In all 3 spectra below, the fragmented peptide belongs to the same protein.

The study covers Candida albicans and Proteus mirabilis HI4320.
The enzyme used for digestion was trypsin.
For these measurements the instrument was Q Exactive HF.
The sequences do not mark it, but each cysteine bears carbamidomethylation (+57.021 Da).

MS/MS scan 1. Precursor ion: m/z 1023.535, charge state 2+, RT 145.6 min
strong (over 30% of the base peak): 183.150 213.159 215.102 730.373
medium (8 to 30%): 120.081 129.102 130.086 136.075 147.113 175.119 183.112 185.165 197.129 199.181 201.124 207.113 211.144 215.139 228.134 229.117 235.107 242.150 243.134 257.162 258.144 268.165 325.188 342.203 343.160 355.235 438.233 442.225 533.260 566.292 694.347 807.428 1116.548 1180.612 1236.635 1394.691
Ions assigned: y1 +K (147.113) | y3 +YQ (438.233) | y4 +Q (566.292) | y5 +Q (694.347) | y6 +L (807.428) | y10 (1236.635) | y12 +GT (1394.691) | b2 +VD (215.102) | b4 +LN (442.225) | y1-H2O (129.102) | y1-NH3 (130.086) | y2-H2O (257.162) | y2-NH3 (258.144) | int PIG (268.165) | int LNP (325.188) | int DLN (343.160) | immonium F (120.081) | immonium Y (136.075)
Assignment: VDLNPIGTGPFQLQQYQK (firm)

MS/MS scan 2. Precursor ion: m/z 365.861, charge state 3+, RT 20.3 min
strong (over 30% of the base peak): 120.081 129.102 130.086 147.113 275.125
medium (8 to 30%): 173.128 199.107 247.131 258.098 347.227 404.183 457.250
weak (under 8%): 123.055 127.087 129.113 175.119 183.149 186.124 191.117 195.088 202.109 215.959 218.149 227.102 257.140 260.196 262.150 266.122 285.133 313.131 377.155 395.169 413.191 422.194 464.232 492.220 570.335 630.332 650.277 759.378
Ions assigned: y1 +K (147.113) | y2 +L (260.196) | y3 +S (347.227) | b2 +HH (275.125) | b3 +F (422.194) | b5 +NN (650.277) | y1-H2O (129.102) | y1-NH3 (130.086) | b3-H2O (404.183) | a2 (247.131) | int HF-CO (257.140) | int HF (285.133) | immonium F (120.081)
Assignment: HHFNNVSLK (firm)

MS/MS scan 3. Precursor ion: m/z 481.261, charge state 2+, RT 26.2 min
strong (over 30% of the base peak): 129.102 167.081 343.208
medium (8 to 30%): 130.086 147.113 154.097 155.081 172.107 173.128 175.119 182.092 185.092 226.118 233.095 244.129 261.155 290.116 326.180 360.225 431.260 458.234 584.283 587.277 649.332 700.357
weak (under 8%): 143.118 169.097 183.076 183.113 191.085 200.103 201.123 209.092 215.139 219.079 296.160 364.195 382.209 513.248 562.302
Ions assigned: y1 +K (147.113) | y2 +N (261.155) | y3 +V (360.225) | y4 +A (431.260) | y5 +M (562.302) | y6 +S (649.332) | b2 +QA (200.103) | y1-H2O (129.102) | y1-NH3 (130.086) | y2-NH3 (244.129) | b2-H2O (182.092) | b2-NH3 (183.076) | b3-NH3 (296.160) | b4-H2O (382.209) | b5-H2O (513.248) | b6-H2O (584.283) | a2 (172.107) | int SMA (290.116)
Assignment: QALSMAVNK (firm)
Probable co-eluting peptide: EMLEDPAR/2 at m/z 480.73, with y1 (175.119) | y3 (343.208) | y4 (458.234) | y5 (587.277) | y6 (700.357)

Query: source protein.
Dipeptide ABC transporter, substrate-binding protein (dppA, B4EZ87, Proteus mirabilis).

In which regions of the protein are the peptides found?
VDLNPIGTGPFQLQQYQK (203-220), QALSMAVNK (311-319), HHFNNVSLK (527-535).

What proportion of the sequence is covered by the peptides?
The sequence coverage is 36 of 535 residues, equal to 7%.